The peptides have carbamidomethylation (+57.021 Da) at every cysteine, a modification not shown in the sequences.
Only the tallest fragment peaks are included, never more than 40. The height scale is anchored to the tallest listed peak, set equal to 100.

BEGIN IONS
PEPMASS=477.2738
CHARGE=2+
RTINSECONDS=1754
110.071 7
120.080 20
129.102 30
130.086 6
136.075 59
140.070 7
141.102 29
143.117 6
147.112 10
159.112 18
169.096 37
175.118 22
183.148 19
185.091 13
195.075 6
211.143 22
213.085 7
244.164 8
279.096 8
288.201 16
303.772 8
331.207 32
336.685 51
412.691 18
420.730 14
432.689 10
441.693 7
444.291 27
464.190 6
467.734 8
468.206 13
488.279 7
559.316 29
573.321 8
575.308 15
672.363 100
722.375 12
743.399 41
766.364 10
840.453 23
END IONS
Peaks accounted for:
175.118,y1 +R
288.201,y2 +L
488.279,y4 +AE
575.308,y5 +S
672.363,y6 +P
336.685,y6^2
743.399,y7 +A
840.453,y8 +P
420.730,y8^2
211.143,b2 +LP
183.148,a2
141.102,internal-PA-CO
169.096,internal-PA
185.091,internal-PS
Top hit: LPAPSAELR [firm]
PTMs: none
Formula: C42H72N12O13
Calculated monoisotopic mass: 952.5342 Da
Explained intensity: 52%
Measured neutral mass: 952.533 Da
Order taken from the database: A6-E7

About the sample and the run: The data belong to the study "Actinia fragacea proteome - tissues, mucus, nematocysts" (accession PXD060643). The sample was prepared from Actinia fragacea. Recorded for this sample: extract: SDT buffer protein extract, trypsin digest. Digestion enzyme: trypsin. The mass spectrometer was Q Exactive HF.